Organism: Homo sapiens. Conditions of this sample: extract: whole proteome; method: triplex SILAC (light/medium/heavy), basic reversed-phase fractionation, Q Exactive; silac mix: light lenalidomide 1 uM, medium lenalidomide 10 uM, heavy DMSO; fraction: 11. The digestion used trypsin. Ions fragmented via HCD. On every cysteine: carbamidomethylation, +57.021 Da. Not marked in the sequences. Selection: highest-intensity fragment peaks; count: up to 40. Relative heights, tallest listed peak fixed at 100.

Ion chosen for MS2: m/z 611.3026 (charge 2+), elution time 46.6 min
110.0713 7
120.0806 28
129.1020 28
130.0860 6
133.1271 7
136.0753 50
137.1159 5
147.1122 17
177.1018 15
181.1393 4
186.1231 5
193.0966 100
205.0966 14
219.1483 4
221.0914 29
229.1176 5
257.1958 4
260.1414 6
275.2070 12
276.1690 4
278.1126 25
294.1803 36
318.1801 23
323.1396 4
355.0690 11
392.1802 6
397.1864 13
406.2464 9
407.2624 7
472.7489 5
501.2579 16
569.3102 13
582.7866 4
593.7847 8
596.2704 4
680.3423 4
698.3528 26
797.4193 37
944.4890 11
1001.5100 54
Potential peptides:
#1 GYGFVEYMKK	0.99
Modifications: none
Matched intensity: 79%
Cleavages seen: 9 of 9
Protein match: Ribonucleoprotein PTB-binding 2 (RAVER2, Q9HCJ3)
Species: Homo sapiens
Observed mass: 1220.591 Da
Labelled peaks:
- 120.0806: imm(F)
- 129.1020: y1-H2O
- 130.0860: y1-NH3
- 136.0753: imm(Y)
- 147.1122: y1
- 177.1018: internal-GF-CO
- 193.0966: a2
- 205.0966: internal-GF
- 221.0914: b2
- 229.1176: internal-VE
- 257.1958: y2-H2O
- 260.1414: internal-MK
- 275.2070: y2
- 278.1126: b3
- 392.1802: internal-VEY
- 406.2464: y3
- 472.7489: y7^2
- 501.2579: y8^2
- 569.3102: y4
- 582.7866: y9^2
- 680.3423: y5-H2O
- 698.3528: y5
- 797.4193: y6
- 944.4890: y7
- 1001.5100: y8